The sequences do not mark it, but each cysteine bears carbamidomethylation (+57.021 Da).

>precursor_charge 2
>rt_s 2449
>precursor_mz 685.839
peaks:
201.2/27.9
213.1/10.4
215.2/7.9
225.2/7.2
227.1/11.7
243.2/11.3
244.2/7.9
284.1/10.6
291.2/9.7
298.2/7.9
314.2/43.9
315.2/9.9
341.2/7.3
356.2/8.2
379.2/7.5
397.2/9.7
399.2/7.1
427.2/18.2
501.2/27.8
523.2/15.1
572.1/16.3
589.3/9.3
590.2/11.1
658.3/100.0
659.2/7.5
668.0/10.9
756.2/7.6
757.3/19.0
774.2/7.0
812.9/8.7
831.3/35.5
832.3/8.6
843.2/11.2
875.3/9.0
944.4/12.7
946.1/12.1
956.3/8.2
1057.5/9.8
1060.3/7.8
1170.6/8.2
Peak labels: 756.2 = y6; 843.2 = y7; 956.3 = y8; 1057.5 = y9; 1170.6 = y10; 201.2 = b2; 314.2 = b3; 397.2 = b4-H2O
Ranking:
#1 SLLTLSYSDEDK - 90%
Monoisotopic mass: 1369.6613 Da | Explained intensity: 22% | Measured neutral mass: 1369.663 Da | Stretches of unproven order: S1-L2, Y7-K12

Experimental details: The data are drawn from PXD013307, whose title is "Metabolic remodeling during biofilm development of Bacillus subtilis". The sample material stems from Bacillus subtilis subsp. subtilis NCIB 3610 = ATCC 6051 = DSM 10. Conditions of this sample: strain: NCIB 3610; material: pellicle biofilm cells; time: 32 h. Digestion was done with trypsin. Fragmentation = HCD. Fragment tolerance: 0.5 m/z.